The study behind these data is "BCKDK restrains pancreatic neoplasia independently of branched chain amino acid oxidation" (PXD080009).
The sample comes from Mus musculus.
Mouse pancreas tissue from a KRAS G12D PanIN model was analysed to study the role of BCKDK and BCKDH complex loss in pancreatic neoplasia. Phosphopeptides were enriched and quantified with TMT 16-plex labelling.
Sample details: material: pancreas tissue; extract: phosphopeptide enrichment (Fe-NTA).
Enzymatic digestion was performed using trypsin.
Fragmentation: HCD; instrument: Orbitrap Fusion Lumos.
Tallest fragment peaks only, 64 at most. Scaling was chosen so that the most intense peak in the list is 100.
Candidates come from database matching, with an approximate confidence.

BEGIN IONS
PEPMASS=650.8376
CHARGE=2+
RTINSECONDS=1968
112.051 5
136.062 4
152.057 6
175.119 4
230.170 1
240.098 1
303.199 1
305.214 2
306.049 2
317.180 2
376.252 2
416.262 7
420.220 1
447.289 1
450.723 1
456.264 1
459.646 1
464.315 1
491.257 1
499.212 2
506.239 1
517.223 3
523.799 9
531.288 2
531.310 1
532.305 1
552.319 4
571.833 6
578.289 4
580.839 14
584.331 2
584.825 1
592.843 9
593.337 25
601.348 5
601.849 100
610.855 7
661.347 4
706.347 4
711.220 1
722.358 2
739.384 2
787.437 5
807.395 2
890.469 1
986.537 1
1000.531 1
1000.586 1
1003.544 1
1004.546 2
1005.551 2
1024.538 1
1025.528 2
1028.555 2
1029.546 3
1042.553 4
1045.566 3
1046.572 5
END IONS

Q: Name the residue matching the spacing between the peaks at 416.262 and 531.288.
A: The spacing of 115.026 matches aspartate (D), whose residue mass is 115.027.

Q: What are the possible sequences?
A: [+304.2071]-AAS[+79.9663]RDQLR (prob. 99%)

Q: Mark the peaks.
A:
175.12	y1
416.26	y3
531.29	y4
376.25	b1
447.29	b2
787.44	b5-H3PO4
601.85	parent-H3PO4^2
305.21	intact tag

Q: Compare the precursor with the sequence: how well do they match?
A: m/z calculated: 650.8383. Resulting error: -1.1 ppm.

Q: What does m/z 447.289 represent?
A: The annotation at m/z 447.289 is b2, which stands for the first 2 residues (AA), charge 1+.

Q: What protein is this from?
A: Tight junction protein 2 (Tjp2, Q9Z0U1), residues 958 to 965.